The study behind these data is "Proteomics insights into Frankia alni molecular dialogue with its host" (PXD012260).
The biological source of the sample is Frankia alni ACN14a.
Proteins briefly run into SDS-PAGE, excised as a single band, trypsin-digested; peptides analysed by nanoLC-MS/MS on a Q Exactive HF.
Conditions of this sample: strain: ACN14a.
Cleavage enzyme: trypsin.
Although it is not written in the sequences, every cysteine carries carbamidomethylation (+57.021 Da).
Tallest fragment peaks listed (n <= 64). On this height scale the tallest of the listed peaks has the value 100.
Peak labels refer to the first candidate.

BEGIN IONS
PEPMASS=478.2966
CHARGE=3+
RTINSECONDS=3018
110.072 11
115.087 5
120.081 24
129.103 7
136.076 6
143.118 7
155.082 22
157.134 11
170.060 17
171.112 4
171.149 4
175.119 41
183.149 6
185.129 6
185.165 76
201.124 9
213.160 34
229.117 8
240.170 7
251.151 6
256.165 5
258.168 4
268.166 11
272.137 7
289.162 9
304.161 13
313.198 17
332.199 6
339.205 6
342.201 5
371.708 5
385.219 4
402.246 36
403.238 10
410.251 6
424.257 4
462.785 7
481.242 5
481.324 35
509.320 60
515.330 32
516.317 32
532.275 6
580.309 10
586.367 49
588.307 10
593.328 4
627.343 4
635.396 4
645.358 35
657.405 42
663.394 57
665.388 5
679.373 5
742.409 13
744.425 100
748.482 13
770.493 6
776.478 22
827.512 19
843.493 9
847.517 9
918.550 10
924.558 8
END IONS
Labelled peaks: y_1 +R at 175.119 | y_2 +N at 289.162 | y_3 +L at 402.246 | y_4 +I at 515.330 | y_4^2 at 258.168 | y_5 +A at 586.367 | y_6 +A at 657.405 | y_7 +L at 770.493 | y_8 +G at 827.512 | y_9 +P at 924.558 | y_9^2 at 462.785 | b_3 +RVG at 313.198 | b_4 +P at 410.251 | b_5 +V at 509.320 | b_7 +PG at 663.394 | b_7^2 at 332.199 | b_8 +L at 776.478 | b_9 +A at 847.517 | b_9^2 at 424.257 | b_10 +A at 918.550 | b_11^2 +I at 516.317 | y_2-NH3 at 272.137 | y_3-NH3 at 385.219 | b_2-NH3^2 at 120.081 | a_5 at 481.324 | a_7 at 635.396 | a_8 at 748.482 | int GL-CO at 143.118 | int GP at 155.082 | int LA-CO at 157.134 | int GL at 171.112 | int LA at 185.129 | int LAA at 256.165 | int PGL at 268.166 | int PGLA at 339.205
Shortlist: {"RVGPVPGLAAILNR": "99%"}
PTMs: none | Mass error: +0.4 ppm | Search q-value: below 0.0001 | Protein match: Magnesium chelatase (FRAAL6214, Q0RCI7) | Order not fixed by the main ion series: R1-G3
Looks chimeric with: HLTEVLPLLDER (3+), giving b_2 at 251.151 | y_2 at 304.161 | b_4 at 481.242 | y_4 at 532.275 | b_5 at 580.309 | y_5 at 645.358 | y_6 at 742.409